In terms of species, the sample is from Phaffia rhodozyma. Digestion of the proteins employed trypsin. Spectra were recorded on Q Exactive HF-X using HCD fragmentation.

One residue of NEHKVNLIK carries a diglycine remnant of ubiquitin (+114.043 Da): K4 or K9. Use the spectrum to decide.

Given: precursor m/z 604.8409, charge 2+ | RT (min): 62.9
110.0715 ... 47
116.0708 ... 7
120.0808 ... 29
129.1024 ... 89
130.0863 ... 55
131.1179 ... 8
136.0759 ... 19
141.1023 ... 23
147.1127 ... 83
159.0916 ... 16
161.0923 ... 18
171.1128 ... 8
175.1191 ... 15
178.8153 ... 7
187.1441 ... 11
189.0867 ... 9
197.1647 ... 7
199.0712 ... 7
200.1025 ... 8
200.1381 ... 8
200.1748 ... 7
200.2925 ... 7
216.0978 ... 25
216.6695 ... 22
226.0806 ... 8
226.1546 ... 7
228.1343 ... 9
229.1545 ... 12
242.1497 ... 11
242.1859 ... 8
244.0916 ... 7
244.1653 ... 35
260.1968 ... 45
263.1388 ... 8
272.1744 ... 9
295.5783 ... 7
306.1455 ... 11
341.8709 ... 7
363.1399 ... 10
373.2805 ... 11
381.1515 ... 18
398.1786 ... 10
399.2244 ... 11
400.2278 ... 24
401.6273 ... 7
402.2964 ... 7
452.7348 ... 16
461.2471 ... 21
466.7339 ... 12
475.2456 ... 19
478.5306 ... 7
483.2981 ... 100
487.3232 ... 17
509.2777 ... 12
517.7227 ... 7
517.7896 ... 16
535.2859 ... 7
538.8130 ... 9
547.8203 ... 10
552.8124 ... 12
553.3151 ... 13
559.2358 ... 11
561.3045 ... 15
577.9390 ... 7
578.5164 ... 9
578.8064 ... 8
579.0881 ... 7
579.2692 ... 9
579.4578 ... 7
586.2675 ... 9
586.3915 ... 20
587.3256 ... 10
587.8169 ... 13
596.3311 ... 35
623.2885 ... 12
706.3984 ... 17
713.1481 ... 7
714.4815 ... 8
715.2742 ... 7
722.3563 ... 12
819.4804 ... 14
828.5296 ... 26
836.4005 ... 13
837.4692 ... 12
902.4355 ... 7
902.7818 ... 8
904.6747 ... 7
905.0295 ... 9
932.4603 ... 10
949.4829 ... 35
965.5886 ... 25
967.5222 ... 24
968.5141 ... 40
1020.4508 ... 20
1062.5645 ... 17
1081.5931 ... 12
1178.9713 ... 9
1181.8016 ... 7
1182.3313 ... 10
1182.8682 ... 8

The signal assigned to y1 at 147.1127, y2 at 260.1968 and b7 at 949.4829 is compatible with K4 and not with K9. Site assignment: K4 (NEHK(gg)VNLIK).

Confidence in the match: 0.99
Assigned peaks: {"110.07": "immonium H", "129.10": "y1-H2O", "130.09": "y1-NH3", "147.11": "y1", "200.14": "NL-CO internal", "216.10": "a2", "226.08": "b2-H2O", "228.13": "NL internal", "242.19": "y2-H2O", "244.09": "b2", "244.17": "y4++", "260.20": "y2", "363.14": "b3-H2O", "373.28": "y3", "381.15": "b3", "466.73": "b7-NH3++", "475.25": "b7++", "483.30": "y7++", "487.32": "y4", "538.81": "y8-H2O++", "547.82": "y8++", "586.39": "y5", "596.33": "precursor-NH3++", "623.29": "b4", "722.36": "b5", "828.53": "y6", "836.40": "b6", "932.46": "b7-NH3", "949.48": "b7", "965.59": "y7", "1062.56": "b8"}